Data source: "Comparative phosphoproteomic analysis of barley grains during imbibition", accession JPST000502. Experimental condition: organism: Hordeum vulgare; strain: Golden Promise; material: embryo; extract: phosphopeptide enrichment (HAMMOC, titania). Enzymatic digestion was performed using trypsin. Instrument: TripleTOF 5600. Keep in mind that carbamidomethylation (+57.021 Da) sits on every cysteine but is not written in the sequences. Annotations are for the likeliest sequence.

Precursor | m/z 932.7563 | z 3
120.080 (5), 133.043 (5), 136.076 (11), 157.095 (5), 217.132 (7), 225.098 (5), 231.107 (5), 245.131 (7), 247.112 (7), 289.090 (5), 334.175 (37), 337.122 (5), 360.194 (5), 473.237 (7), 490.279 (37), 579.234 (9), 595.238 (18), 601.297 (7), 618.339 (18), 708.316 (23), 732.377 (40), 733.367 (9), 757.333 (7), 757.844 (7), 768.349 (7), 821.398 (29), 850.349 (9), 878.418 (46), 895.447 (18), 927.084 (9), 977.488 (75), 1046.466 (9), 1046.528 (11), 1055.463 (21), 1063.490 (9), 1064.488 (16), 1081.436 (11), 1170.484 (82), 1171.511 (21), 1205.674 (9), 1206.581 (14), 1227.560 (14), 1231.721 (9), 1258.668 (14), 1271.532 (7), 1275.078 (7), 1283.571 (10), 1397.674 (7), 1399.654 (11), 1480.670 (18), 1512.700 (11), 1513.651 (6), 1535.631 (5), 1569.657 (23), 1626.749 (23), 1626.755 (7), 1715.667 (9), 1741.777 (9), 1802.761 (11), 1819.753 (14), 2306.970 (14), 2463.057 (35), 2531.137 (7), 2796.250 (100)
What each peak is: precursor 2796.250; y9 1170.484; b8 977.488; b7 878.418; y6 732.377; y3 334.175; y4 490.279; b20 2463.057; b6 821.398; b5 708.316; y13 1569.657; y8 1055.463; y5 618.339; y7 895.447; b4 595.238; b10 1227.560; y15 1819.753; b19 2306.970; b9-H2O 1046.528; imm(Y) 136.076; b18-NH3++ 1081.436; b12 1399.654; y15-NH3 1802.761; y10 1283.571; precursor-NH3+++ 927.084; b15 1741.777; b13++ 757.333; b14 1626.755; b13 1513.651; imm(F) 120.080; imm(C(cam)) 133.043; internal GV 157.095
Rank 1: RYCDLLGVSYGDNLDCYNQRPFA (very strong, 99%)
Modified residues: only the fixed ones
Calculated mass: 2795.2432 Da
Error: +1.4 ppm
Explained intensity: 72%
Bonds covered: 15 of 22
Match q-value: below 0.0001
Neutral mass: 2795.247 Da